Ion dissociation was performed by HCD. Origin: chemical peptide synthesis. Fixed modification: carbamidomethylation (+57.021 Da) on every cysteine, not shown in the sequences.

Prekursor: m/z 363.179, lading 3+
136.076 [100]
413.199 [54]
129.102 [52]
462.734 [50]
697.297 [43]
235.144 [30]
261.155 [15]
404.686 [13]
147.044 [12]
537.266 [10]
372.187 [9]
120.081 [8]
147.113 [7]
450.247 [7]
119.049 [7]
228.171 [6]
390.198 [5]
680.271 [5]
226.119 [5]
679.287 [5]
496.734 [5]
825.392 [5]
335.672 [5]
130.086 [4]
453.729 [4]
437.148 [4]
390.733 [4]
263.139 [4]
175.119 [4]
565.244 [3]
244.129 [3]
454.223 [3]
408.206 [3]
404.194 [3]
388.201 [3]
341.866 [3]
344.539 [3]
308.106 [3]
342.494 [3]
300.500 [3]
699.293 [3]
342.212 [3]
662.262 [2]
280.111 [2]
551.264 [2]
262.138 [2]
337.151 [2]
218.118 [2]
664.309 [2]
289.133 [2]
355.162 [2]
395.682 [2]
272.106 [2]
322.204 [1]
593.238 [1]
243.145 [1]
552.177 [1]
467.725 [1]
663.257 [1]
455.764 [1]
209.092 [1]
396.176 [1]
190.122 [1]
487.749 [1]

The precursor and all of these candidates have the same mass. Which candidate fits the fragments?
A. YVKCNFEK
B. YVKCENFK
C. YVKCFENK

Answer C: YVKCFENK.

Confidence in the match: firm, 99%
Labelled peaks: [(147.113, "y1+"), (261.155, "y2+"), (390.198, "y3+"), (537.266, "y4+"), (697.297, "y5+"), (825.392, "y6+"), (413.199, "y6++"), (462.734, "y7++"), (263.139, "b2+"), (551.264, "b4+"), (129.102, "y1-H2O+"), (130.086, "y1-NH3+"), (243.145, "y2-H2O+"), (244.129, "y2-NH3+"), (372.187, "y3-H2O+"), (679.287, "y5-H2O+"), (680.271, "y5-NH3+"), (404.194, "y6-H2O++"), (404.686, "y6-NH3++"), (453.729, "y7-H2O++"), (454.223, "y7-NH3++"), (235.144, "a2+"), (228.171, "int VK"), (280.111, "int CF-CO"), (289.133, "int KC"), (308.106, "int CF"), (388.201, "int VKC"), (437.148, "int CFE"), (565.244, "int KCFE"), (120.081, "imm F"), (136.076, "imm Y")]